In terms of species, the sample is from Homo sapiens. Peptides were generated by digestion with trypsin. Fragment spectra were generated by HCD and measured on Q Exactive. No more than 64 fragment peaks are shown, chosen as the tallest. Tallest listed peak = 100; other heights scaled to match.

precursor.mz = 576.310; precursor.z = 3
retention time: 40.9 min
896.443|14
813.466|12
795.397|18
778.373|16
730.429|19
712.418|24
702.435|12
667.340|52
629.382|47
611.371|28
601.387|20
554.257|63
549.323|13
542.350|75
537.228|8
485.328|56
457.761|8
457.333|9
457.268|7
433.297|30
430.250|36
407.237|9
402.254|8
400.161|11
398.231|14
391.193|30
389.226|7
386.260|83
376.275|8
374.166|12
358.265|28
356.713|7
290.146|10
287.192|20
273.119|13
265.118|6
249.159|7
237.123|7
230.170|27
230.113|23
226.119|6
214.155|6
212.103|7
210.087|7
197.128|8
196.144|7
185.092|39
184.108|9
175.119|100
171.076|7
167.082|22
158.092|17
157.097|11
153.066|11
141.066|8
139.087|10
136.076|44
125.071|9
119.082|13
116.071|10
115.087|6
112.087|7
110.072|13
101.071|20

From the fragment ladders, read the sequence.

The precursor appears at m/z 576.310 with charge 3+; its neutral mass is 1725.908 Da.

y-ion series, C-terminus onward, starting at 19.018 (water plus a proton):
y1 175.119: +156.101 = R
y2 290.146: +115.027 = D
y3 391.193: +101.047 = T
y4 554.257: +163.064 = Y
y5 667.340: +113.083 = L/I
y6 795.397: +128.057 = Q
y7 896.443: +101.046 = T
From the last y ion up to MH+: 830.47 = residues not identified by this step

b series from the N-terminal end, starting value H+ (1.007):
b1 287.192: +286.185 = G with the terminal +229.16
b2 386.260: +99.068 = V
b3 485.328: +99.068 = V
b4 542.350: +57.022 = G
b5 629.382: +87.032 = S
b6 730.429: +101.047 = T

Given the precursor mass, the b ion at 730.429 and the y ion at 896.443 break bonds that are 101.05 apart: T

Peptide matched to the spectrum: (+229.16)-GVVGSTTTQLYTDR, computed mass 1725.910 Da. The steps do not tell L from I, so the letters chosen there are not shown by the ladders.

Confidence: 99%
Fragment annotation:
- 101.071: imm. Q
- 112.087: imm. R-17
- 136.076: imm. Y
- 157.097: int VG
- 158.092: y1-17
- 175.119: y1
- 212.103: int TQ-18
- 230.113: int TQ
- 230.170: tag ion
- 237.123: int YT-28
- 265.118: int YT
- 273.119: y2-17
- 287.192: b1
- 290.146: y2
- 358.265: a2
- 374.166: y3-17
- 386.260: b2
- 391.193: y3
- 457.333: a3
- 485.328: b3
- 537.228: y4-17
- 542.350: b4
- 554.257: y4
- 601.387: a5
- 611.371: b5-18
- 629.382: b5
- 667.340: y5
- 702.435: a6
- 712.418: b6-18
- 730.429: b6
- 778.373: y6-17
- 795.397: y6
- 813.466: b7-18
- 896.443: y7